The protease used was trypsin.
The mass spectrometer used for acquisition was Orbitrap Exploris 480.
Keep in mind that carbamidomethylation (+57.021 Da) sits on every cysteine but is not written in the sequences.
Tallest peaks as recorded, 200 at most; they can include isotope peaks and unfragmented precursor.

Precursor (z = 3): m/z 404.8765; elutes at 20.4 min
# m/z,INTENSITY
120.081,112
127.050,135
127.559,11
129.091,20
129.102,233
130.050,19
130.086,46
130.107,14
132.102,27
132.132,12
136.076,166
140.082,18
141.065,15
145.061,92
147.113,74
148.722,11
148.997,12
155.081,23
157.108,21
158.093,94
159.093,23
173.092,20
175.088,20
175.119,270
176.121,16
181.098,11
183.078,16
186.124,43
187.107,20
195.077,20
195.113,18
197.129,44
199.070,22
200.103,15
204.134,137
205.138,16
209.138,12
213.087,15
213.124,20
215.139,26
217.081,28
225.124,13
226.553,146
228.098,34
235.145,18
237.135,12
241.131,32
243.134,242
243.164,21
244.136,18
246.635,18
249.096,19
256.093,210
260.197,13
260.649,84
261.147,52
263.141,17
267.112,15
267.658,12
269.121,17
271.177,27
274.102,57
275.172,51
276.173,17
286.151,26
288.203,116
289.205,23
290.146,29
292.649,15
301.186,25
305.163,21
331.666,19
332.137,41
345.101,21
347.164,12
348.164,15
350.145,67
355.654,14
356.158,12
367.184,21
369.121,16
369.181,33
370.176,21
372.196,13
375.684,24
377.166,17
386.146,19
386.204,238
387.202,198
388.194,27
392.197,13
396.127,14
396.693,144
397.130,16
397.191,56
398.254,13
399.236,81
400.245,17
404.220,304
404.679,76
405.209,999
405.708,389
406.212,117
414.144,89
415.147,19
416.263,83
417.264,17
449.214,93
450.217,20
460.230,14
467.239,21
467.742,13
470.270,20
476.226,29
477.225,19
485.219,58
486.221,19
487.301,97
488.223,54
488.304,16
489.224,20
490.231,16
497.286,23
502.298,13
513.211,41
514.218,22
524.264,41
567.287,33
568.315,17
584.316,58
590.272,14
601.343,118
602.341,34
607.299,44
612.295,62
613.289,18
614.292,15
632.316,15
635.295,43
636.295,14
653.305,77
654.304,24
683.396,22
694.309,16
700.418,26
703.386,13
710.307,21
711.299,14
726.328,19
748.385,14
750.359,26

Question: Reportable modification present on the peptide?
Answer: Modified: yes (oxidation on M1).

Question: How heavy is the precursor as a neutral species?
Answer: 1211.608 Da, i.e. (m/z − 1.00728) × 3.

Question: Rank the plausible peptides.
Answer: M(+15.99)EHVVNAQLR (confident, 99%)

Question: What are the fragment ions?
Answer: 175.119 = y1, 288.203 = y2, 416.263 = y3, 487.301 = y4, 601.343 = y5, 700.418 = y6, 400.245 = y7++, 414.144 = b3, 513.211 = b4, 612.295 = b5, 726.328 = b6, 157.108 = y1-H2O, 158.093 = y1-NH3, 271.177 = y2-NH3, 398.254 = y3-H2O, 399.236 = y3-NH3, 470.270 = y4-NH3, 584.316 = y5-NH3, 683.396 = y6-NH3, 213.087 = b2-CH4SO, 350.145 = b3-CH4SO, 396.127 = b3-H2O, 449.214 = b4-CH4SO, 386.146 = a3, 485.219 = a4, 176.121 = y1 isotope, 289.205 = y2 isotope, 415.147 = b3 isotope, 417.264 = y3 isotope, 450.217 = b4-CH4SO isotope, 486.221 = a4 isotope, 488.304 = y4 isotope, 514.218 = b4 isotope, 602.341 = y5 isotope

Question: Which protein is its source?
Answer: Large ribosomal subunit protein bL25 (rplY, H9UBV0), residues 1 to 10.

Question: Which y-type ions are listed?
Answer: y1, y2, y3, y4, y5, y6 and y7.

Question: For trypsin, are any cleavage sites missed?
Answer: Missed cleavages: none.